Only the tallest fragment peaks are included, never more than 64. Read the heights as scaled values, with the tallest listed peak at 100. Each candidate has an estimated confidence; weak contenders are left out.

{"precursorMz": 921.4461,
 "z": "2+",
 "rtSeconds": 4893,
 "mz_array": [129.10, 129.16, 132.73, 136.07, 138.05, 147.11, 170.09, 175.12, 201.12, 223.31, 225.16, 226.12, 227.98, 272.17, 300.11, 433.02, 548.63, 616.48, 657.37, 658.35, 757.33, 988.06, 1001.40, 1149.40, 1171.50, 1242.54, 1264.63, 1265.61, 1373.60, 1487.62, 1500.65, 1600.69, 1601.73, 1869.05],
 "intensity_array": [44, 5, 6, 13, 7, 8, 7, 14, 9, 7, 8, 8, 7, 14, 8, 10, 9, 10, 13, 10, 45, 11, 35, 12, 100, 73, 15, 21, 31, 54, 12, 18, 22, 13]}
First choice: KLLNMAGIEDC[+57.0215]YTSAR
How sure: 99%
Other candidates: none in contention
Mods: carbamidomethylation on C11; Intensity explained: 57%; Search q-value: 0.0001; Protein: Small ribosomal subunit protein uS5 (MEDL_48894, A0A8S3TRQ2); Protein's organism: Mytilus edulis; Neutral mass: 1840.878 Da
Peaks accounted for:
- 136.07: imm Y
- 175.12: y1
- 225.16: b2-NH3
- 757.33: y6
- 1001.40: y8
- 1171.50: y10
- 1242.54: y11
- 1373.60: y12
- 1487.62: y13
- 1600.69: y14

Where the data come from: The sample under study is from Mytilus edulis. For digestion, trypsin was used. Spectrometer: Q Exactive.